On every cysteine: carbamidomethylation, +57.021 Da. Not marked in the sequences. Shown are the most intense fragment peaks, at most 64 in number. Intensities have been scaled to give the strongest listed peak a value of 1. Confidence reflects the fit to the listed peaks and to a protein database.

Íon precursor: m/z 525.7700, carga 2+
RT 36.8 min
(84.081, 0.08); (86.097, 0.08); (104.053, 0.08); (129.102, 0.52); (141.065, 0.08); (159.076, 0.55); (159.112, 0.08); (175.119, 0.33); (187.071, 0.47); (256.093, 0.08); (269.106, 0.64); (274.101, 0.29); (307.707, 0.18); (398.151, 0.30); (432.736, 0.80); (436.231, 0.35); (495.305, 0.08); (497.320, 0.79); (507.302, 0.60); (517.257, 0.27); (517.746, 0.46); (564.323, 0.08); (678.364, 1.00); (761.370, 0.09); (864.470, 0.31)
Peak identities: 84.081: immonium K-NH3 | 159.076: a2 | 175.119: y1 | 187.071: b2 | 256.093: b3-H2O | 274.101: b3 | 432.736: y7^2+ | 436.231: y3 | 517.257: precursor-NH3^2+ | 564.323: y4 | 678.364: y5 | 864.470: y7
Ranking:
1) GESVNKFNR (99%)
Modifications: none; Elemental formula: C44H71N15O15; Mass error: +0.0 ppm; Matched intensity: 54%; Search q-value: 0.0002; Protein: Fatty acid oxidation complex subunit alpha (fadB, Q88L02); Species: Pseudomonas putida; Neutral mass: 1049.525 Da; Order not shown by the fragments: G1-E2, F7-N8

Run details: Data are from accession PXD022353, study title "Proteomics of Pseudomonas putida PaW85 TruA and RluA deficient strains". The biological material was derived from Pseudomonas putida KT2440. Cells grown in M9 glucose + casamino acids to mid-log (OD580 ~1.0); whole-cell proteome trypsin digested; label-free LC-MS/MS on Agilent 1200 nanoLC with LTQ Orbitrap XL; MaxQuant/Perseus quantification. Recorded for this sample: strain: PaW85 (KT2440 isogenic); material: whole cells; genotype: wild type; medium: M9 glucose + casamino acids; time: mid-log phase. Enzyme: trypsin. For these measurements the instrument was LTQ Orbitrap XL.